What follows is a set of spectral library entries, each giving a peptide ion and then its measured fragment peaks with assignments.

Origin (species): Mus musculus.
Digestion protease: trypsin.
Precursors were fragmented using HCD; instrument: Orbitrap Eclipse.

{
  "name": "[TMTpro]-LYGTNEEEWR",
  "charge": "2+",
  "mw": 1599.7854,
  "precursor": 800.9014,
  "mz": [110.071,136.076,158.092,159.091,175.119,181.599,212.139,230.170,232.177,233.180,248.194,255.145,272.171,280.165,305.214,323.225,344.172,361.198,390.303,414.278,418.298,420.241,434.257,436.255,442.272,451.319,488.315,490.241,502.312,508.341,533.323,558.855,581.361,619.283,640.386,664.413,678.446,681.401,715.467,740.437,769.441,964.532,969.606,983.517,986.630,1021.440,1123.682,1124.164,1183.506,1184.502,1286.755,1297.586,1316.743,1372.626,1377.739,1423.625,1426.659,1427.645,1429.646,1439.648,1440.657,1443.669,1444.668,1445.672],
  "height": [299,196,183,193,619,861,91,376,116,235,76,162,168,77,640,999,143,711,203,150,363,73,172,190,161,257,144,198,85,199,80,85,103,217,145,419,85,72,124,85,221,91,112,72,295,99,92,78,75,277,97,78,71,86,83,118,83,113,87,81,564,139,480,524],
  "label": ["","Y immonium","y1-NH3","W immonium","y1","","","","","","","","","","cleaved tag","","y2-NH3","y2","a1","","b1","","","","","","","y3","","","","","b2","y4","","","","","","","","","","","","","","","y9","","","","","","","","","","","","","","",""]
}
Est. probability: 0.99